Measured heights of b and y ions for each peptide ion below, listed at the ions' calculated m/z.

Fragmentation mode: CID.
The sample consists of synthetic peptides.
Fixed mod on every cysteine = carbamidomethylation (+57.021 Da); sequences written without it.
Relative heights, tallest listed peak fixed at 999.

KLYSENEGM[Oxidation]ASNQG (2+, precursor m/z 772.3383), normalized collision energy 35
#1 (242.186 | 10) <b2>
#2 (318.141 | 43) <y3>
#3 (405.173 | 135) <y4>
#4 (405.250 | 135) <b3>
#5 (461.219 | 1) <b8²⁺>
#6 (476.210 | 78) <y5>
#7 (492.282 | 28) <b4>
#8 (534.737 | 5) <b9²⁺>
#9 (570.255 | 21) <b10²⁺>
#10 (613.772 | 12) <b11²⁺>
#11 (621.324 | 96) <b5>
#12 (623.245 | 27) <y6>
#13 (670.793 | 58) <b12²⁺>
#14 (680.267 | 145) <y7>
#15 (734.822 | 999) <b13²⁺>
#16 (735.367 | 999) <b6>
#17 (809.309 | 47) <y8>
#18 (864.410 | 215) <b7>
#19 (921.431 | 40) <b8>
#20 (923.352 | 93) <y9>
#21 (1052.395 | 28) <y10>
#22 (1068.467 | 243) <b9>
#23 (1139.427 | 369) <y11>
#24 (1139.504 | 369) <b10>
#25 (1226.536 | 183) <b11>
#26 (1302.490 | 40) <y12>
#27 (1340.579 | 123) <b12>
#28 (1415.574 | 2) <y13>

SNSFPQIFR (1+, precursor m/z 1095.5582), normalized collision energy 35
#1 (322.187 | 58) <y2>
#2 (435.271 | 108) <y3>
#3 (436.183 | 61) <b4>
#4 (533.235 | 17) <b5>
#5 (563.330 | 44) <y4>
#6 (660.383 | 999) <y5>
#7 (661.294 | 120) <b6>
#8 (774.378 | 197) <b7>
#9 (807.451 | 656) <y6>
#10 (894.483 | 351) <y7>
#11 (921.446 | 46) <b8>
#12 (1008.526 | 130) <y8>

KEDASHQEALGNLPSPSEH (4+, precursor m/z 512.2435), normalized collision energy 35
#1 (156.077 | 11) <y1>
#2 (187.090 | 1) <b3²⁺>
#3 (223.438 | 1) <b6³⁺>
#4 (235.106 | 6) <y4²⁺>
#5 (258.145 | 1) <b2>
#6 (266.124 | 1) <b5²⁺>
#7 (266.124 | 1) <b7³⁺>
#8 (285.119 | 4) <y2>
#9 (327.148 | 284) <y6²⁺>
#10 (334.654 | 1) <b6²⁺>
#11 (370.512 | 3) <b10³⁺>
#12 (372.151 | 4) <y3>
#13 (373.172 | 6) <b3>
#14 (383.690 | 12) <y7²⁺>
#15 (389.519 | 8) <b11³⁺>
#16 (398.683 | 6) <b7²⁺>
#17 (427.534 | 35) <b12³⁺>
#18 (440.712 | 5) <y8²⁺>
#19 (444.209 | 4) <b4>
#20 (463.204 | 4) <b8²⁺>
#21 (465.228 | 239) <b13³⁺>
#22 (469.204 | 54) <y4>
#23 (469.222 | 54) <y9²⁺>
#24 (497.579 | 27) <b14³⁺>
#25 (498.723 | 19) <b9²⁺>
#26 (505.911 | 19) <y14³⁺>
#27 (525.764 | 1) <y10²⁺>
#28 (526.590 | 30) <b15³⁺>
#29 (531.241 | 1) <b5>
#30 (555.265 | 36) <b10²⁺>
#31 (556.236 | 40) <y5>
#32 (558.941 | 3) <b16³⁺>
#33 (561.283 | 2) <y11²⁺>
#34 (583.775 | 21) <b11²⁺>
#35 (587.952 | 4) <b17³⁺>
#36 (596.943 | 4) <y17³⁺>
#37 (639.957 | 11) <y18³⁺>
#38 (640.797 | 999) <b12²⁺>
#39 (653.289 | 353) <y6>
#40 (668.300 | 7) <b6>
#41 (697.339 | 562) <b13²⁺>
#42 (758.363 | 1) <y14²⁺>
#43 (766.373 | 2) <y7>
#44 (789.381 | 6) <b15²⁺>
#45 (796.358 | 1) <b7>
#46 (837.398 | 1) <y16²⁺>
#47 (880.416 | 1) <y8>
#48 (881.424 | 1) <b17²⁺>
#49 (925.401 | 1) <b8>
#50 (996.438 | 1) <b9>
#51 (1166.544 | 1) <b11>